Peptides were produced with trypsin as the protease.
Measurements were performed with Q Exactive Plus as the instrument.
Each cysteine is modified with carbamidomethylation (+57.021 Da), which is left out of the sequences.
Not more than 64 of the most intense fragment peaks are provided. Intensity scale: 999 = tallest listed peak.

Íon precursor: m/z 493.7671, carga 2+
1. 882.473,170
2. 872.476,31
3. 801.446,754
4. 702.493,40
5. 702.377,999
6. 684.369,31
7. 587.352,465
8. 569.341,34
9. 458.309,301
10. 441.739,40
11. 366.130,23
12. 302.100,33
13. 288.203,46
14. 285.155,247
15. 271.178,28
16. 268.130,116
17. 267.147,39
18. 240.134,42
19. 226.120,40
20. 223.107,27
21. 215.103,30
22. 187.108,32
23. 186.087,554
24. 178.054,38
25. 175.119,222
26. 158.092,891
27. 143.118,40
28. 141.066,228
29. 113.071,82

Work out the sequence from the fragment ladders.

In neutral form, the 2+ precursor at m/z 493.7671 has a mass of 985.520 Da.

y series | from C-terminus | start H2O + H+ (19.018):
y1 175.119: +156.101 = R
y2 288.203: +113.084 = L/I
y4 458.309: +170.106 = a gap that may be A + V, or G + L/I (this step gives no order)
y5 587.352: +129.043 = E
y6 702.377: +115.025 = D
y7 801.446: +99.069 = V
y8 872.476: +71.030 = A
Between the last y ion and the whole peptide (MH+): 114.05 = N

b ladder, read from the N-terminal end, beginning with a proton (1.007):
b2 186.087: +185.080 = a gap that may be A + N, or G + Q (this step gives no order)
b3 285.155: +99.068 = V

From these steps alone: NAVDE{170.106}LR. Leu and Ile weigh the same, so both are written L.

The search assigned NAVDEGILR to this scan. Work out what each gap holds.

The gap of 170.106 is GI, calculated 170.106.
Whole peptide: calculated 985.519 Da, measured 985.520.

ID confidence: 99%
Ion assignments: 158.092: a2, 175.119: y1, 186.087: b2, 187.108: int. VD-CO, 215.103: int. VD, 267.147: b3-H2O, 268.130: b3-NH3, 271.178: y2-NH3, 285.155: b3, 288.203: y2, 302.100: int. DEG, 458.309: y4, 569.341: y5-H2O, 587.352: y5, 684.369: y6-H2O, 702.377: y6, 801.446: y7, 872.476: y8